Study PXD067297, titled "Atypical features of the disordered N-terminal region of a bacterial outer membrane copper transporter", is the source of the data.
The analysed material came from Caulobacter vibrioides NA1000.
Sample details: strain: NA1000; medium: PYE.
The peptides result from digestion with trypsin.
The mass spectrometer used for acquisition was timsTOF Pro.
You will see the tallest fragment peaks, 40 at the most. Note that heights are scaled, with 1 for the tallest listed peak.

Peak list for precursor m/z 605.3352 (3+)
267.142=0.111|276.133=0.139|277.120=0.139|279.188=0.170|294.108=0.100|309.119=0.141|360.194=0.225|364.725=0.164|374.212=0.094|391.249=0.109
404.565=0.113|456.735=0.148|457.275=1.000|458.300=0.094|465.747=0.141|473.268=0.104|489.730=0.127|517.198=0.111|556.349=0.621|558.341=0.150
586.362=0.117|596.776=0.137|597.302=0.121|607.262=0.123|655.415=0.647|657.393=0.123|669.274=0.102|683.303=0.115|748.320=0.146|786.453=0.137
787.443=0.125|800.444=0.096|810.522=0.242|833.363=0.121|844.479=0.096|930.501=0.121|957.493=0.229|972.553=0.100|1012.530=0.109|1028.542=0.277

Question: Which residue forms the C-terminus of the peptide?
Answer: Lysine, i.e. K.

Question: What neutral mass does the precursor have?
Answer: The neutral mass is 1812.984 Da, from (m/z − 1.00728) × 3.

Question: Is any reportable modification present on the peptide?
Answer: Negative.

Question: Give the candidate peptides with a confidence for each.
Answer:
- VPYLLAADNAMVVPVNK (prob. 99%)

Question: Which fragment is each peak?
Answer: 360.194 [b3] | 457.275 [y4] | 473.268 [b4] | 556.349 [y5] | 586.362 [b5] | 655.415 [y6] | 657.393 [b6] | 786.453 [y7] | 800.444 [y15-H2O^2] | 957.493 [b9] | 1028.542 [b10]

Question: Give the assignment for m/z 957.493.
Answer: Ion: b9. m/z: 957.493. Corresponds to the first 9 residues (VPYLLAADN), charge 1+.

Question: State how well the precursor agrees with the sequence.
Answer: Calc. m/z 605.3342, error +1.6 ppm.

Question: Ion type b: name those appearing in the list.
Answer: b3, b4, b5, b6, b9 and b10.